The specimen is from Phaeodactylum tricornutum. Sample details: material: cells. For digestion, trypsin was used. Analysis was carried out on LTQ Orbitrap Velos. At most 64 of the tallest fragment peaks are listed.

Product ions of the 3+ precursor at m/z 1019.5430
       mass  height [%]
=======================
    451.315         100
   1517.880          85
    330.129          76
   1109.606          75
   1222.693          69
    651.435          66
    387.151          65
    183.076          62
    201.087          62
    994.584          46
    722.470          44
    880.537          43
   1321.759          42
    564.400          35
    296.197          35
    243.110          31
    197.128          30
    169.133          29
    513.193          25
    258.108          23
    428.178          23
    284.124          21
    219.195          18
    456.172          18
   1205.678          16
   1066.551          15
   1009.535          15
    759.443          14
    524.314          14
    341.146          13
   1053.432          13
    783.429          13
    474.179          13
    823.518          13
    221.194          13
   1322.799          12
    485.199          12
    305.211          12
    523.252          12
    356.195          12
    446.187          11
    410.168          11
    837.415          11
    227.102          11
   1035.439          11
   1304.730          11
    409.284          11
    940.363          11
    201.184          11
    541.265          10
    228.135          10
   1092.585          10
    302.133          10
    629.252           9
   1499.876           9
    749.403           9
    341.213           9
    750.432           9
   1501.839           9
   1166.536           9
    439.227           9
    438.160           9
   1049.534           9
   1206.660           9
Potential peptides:
1. [+42.0106]-SAEGSGPEGGSLLLNQPVVIDNGTASIK[+304.2054] (confidence 99%)
Modifications: acetylation on the N-terminus and an iTRAQ 8-plex tag on K28
Elemental formula: C124[13C]7H218N35[15N]O47
Share of listed intensity explained: 84%
Residues whose order the peaks leave open: S1-A2, G6-Q16, P17-V18
Ion assignments:
mz,ion
169.133,internal PV-CO
183.076,b2-H2O
197.128,internal PV
201.087,b2
227.102,internal PE
228.135,internal LN
243.110,internal NQ
258.108,internal AEG
284.124,internal GPE
296.197,internal PVV
302.133,a3
305.211,intact tag
330.129,b3
341.146,internal GPEG
356.195,internal LNQ
387.151,b4
428.178,internal PEGGS
439.227,internal NQPV
446.187,a5
451.315,y1
456.172,b5-H2O
474.179,b5
513.193,b6-H2O
564.400,y2
651.435,y3
722.470,y4
750.432,y12-H2O^2
759.443,y12^2
823.518,y5
880.537,y6
940.363,b11-H2O
994.584,y7
1092.585,y8-NH3
1109.606,y8
1166.536,b13-H2O
1205.678,y9-NH3
1206.660,y21-NH3^2
1222.693,y9
1304.730,y10-NH3
1321.759,y10
1499.876,y12-H2O
1517.880,y12